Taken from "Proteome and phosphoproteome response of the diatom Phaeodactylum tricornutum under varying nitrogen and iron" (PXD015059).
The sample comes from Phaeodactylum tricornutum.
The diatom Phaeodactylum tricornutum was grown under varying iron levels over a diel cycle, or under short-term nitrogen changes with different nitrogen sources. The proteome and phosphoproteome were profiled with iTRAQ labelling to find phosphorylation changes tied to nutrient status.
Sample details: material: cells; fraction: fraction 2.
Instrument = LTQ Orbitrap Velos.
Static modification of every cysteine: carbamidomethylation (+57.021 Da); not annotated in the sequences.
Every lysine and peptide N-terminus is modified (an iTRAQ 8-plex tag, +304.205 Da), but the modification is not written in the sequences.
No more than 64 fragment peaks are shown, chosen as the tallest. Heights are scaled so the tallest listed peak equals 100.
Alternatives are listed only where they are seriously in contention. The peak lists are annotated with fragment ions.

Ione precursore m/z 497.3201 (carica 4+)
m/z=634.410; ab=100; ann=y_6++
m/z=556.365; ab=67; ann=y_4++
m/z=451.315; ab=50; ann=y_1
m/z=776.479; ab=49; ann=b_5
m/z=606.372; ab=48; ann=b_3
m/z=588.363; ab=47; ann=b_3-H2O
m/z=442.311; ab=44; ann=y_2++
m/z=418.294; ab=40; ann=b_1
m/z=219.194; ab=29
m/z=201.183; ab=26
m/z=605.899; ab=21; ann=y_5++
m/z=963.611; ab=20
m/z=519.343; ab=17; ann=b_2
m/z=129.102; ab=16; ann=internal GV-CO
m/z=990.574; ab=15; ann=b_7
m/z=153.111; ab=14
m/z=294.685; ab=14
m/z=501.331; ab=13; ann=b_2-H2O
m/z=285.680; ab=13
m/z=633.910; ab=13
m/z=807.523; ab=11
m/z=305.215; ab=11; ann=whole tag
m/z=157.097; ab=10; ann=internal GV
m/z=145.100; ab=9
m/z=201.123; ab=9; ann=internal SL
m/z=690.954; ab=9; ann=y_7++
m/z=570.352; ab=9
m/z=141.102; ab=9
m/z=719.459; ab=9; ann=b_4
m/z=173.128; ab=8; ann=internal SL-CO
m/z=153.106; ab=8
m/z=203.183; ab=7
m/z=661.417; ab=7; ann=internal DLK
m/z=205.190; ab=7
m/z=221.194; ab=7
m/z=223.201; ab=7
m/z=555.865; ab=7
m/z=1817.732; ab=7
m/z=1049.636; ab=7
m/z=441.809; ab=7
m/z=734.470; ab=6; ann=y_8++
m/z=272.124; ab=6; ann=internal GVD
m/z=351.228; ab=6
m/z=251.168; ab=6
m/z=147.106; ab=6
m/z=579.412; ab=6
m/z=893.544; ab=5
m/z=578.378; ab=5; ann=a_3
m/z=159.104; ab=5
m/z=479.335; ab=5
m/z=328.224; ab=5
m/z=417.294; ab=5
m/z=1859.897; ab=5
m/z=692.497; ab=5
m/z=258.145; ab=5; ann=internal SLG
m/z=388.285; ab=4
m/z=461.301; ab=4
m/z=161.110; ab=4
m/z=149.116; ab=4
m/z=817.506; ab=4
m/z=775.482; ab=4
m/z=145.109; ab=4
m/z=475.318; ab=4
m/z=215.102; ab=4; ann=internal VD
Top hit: LTSLGVDLKK
ID confidence: almost certain, 99%
Modifications: only the fixed ones
Theoretical neutral mass: 1985.2653 Da
Precursor mass error: -7.0 ppm
Intensity explained: 66%